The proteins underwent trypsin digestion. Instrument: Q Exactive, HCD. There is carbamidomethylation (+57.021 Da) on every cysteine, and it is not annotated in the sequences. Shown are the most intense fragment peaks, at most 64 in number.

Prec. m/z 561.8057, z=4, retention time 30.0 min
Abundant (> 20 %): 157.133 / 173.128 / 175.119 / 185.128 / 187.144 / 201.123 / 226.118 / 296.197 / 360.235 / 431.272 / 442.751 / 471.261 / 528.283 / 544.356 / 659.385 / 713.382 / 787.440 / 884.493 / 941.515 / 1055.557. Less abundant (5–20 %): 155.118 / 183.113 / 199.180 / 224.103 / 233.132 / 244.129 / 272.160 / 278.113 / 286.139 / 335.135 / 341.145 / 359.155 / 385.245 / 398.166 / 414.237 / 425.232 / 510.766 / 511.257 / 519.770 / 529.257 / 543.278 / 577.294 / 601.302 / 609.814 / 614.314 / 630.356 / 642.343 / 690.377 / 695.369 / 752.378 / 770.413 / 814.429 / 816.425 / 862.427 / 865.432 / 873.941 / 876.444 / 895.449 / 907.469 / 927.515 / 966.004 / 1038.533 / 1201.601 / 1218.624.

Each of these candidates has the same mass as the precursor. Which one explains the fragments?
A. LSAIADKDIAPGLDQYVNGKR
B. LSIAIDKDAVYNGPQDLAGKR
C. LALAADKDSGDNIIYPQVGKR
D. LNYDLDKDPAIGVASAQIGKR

Best fit: B
How many b and y ions match? 7 for A, 22 for B, 4 for C and 4 for D.

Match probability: 99%
Ion assignments:
  157.133 int IA-CO
  173.128 a2
  175.119 y1
  183.113 b2-H2O
  185.128 int IA
  201.123 b2
  226.118 int PQ
  244.129 int DK
  272.160 int SIA
  278.113 int YN
  286.139 int DAV
  296.197 b3-H2O
  335.135 int YNG
  341.145 int PQD
  359.155 int DKD
  360.235 y3
  385.245 b4
  398.166 int GPQD
  414.237 int KDAV
  431.272 y4
  442.751 y8 2+
  471.261 y9 2+
  519.770 y10-NH3 2+
  528.283 y10 2+
  544.356 y5
  601.302 y11-NH3 2+
  609.814 y11 2+
  659.385 y6
  752.378 y14 2+
  770.413 y7-NH3
  787.440 y7
  816.425 y15 2+
  865.432 y16-NH3 2+
  873.941 y16 2+
  884.493 y8
  907.469 b17 2+
  927.515 b9
  941.515 y9
  966.004 y18 2+
  1038.533 y10-NH3
  1055.557 y10
  1201.601 y11-NH3
  1218.624 y11